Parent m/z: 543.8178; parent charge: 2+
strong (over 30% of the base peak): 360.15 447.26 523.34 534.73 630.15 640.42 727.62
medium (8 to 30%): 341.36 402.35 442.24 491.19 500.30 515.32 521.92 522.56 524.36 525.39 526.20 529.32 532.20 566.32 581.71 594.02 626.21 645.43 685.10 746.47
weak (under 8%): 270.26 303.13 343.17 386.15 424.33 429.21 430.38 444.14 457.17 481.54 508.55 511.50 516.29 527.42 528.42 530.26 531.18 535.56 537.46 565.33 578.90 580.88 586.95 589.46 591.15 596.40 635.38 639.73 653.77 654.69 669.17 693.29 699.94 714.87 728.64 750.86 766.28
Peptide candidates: {"(ac)-TSELLVARR": 0.75}
Explained peaks: 534.73: prec-H2O++, 360.15: b3, 727.62: y6, 402.35: y3, 728.64: y6 13C

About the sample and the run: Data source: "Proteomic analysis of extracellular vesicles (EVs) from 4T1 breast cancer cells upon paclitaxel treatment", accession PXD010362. The sample analysed here came from Mus musculus. The sample: strain: 4T1; material: extracellular vesicles; treatment: vehicle (cremophor); time: 72 h; medium: EV-depleted medium with 5% FBS. Acquisition instrument: LTQ Orbitrap Elite. Fragment masses are of low resolution, good to about 0.5 m/z.